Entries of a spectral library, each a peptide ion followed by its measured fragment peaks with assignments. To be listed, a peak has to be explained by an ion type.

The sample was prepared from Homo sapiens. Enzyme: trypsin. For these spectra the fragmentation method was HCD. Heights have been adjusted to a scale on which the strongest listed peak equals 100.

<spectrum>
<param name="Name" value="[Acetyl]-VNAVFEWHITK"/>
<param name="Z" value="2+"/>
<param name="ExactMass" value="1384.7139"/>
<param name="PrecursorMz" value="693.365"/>
<mzs>110.071 114.091 120.081 248.162 256.129 327.167 498.309 684.393 960.498 1130.595</mzs>
<intensities>13 72 10 10 46 69 24 23 100 56</intensities>
<ann>"immonium H" "a1" "immonium F" "y2" "b2" "b3" "y4" "y5" "y7" "y9"</ann>
</spectrum>
Confidence: 99%

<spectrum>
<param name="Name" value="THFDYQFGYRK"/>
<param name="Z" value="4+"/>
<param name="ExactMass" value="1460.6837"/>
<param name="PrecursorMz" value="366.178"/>
<mzs>110.071 120.081 129.102 136.076 239.113 262.152 303.213 335.686 386.181 391.202 400.160 466.276 501.208 506.271 523.298</mzs>
<intensities>21 85 9 100 42 17 6 26 14 34 7 8 37 8 45</intensities>
<ann>"immonium H" "immonium F" "y1-H2O" "immonium Y" "b2" "y4^2+" "y2" "y5^2+" "b3" "y6-NH3^2+" "internal HFD" "y3" "b4" "y4-NH3" "y4"</ann>
</spectrum>
Confidence: 99%